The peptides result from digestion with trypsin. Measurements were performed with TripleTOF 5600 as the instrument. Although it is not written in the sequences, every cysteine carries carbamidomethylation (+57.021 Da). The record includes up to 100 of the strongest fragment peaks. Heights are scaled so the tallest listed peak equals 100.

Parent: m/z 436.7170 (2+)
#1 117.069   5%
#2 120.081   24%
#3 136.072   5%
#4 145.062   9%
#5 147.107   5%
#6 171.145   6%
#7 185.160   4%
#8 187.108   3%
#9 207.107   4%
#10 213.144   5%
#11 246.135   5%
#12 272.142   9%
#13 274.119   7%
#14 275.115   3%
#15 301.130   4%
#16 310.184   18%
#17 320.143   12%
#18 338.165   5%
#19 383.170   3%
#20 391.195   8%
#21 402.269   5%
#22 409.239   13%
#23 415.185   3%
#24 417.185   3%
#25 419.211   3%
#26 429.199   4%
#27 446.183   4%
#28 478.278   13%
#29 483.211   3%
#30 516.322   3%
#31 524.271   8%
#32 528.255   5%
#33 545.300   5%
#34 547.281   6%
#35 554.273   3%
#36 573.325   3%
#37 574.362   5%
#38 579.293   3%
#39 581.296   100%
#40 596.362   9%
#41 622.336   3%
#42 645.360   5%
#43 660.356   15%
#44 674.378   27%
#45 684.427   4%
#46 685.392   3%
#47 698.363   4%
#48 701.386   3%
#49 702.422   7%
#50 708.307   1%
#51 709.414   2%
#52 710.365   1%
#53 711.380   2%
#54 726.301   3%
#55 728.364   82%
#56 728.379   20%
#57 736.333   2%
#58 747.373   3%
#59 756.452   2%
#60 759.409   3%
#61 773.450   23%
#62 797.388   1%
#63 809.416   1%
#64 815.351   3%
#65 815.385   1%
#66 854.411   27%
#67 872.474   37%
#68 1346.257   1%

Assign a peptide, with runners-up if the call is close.
GSFGDVYK (confidence 0.98)

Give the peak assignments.
y3 409.239; y4 524.271; y5 581.296; y6 728.364; y7 815.385; b2 145.062; b7 726.301; y6-H2O 710.365; y7-H2O 797.388; b3-H2O 274.119; b7-H2O 708.307; immonium F 120.081